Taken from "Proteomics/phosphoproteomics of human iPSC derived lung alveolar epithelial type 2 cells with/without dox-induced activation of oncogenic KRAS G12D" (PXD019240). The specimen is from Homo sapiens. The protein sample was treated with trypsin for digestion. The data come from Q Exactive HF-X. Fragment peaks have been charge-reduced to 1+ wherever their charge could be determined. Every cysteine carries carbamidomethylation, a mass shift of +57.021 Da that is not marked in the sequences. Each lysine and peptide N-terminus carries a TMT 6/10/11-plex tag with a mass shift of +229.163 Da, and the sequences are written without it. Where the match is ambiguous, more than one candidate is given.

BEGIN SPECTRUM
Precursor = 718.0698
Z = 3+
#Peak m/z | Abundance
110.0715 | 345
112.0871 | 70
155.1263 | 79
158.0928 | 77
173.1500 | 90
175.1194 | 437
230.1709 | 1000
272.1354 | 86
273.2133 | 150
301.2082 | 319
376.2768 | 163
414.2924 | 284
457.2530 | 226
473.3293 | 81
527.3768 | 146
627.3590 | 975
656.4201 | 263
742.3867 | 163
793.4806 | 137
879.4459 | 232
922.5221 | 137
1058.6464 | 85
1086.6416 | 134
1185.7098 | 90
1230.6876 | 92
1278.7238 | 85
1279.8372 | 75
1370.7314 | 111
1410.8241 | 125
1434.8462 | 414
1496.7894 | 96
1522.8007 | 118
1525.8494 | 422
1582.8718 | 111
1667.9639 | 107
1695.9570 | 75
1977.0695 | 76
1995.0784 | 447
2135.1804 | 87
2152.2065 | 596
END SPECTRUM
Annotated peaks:
175.12: y1
457.25: y4
627.36: y6
742.39: y7
1230.69: y9
1496.79: y11
301.21: b1
414.29: b2
527.38: b3
656.42: b4
793.48: b5
922.52: b6
1410.82: b8
1525.85: b9
1582.87: b10
1695.96: b11
158.09: y1-NH3
272.14: y2-NH3
273.21: a1
1667.96: a11
2152.21: precursor
110.07: immonium H
112.09: immonium R-NH3
230.17: cleaved tag
Match: ALIEHEMKN(+0.98)GIPANR
Chance of being right: 99%
Molecular formula: C88[13C]8H160N24[15N]2O27S; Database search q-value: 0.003; Organism: Homo sapiens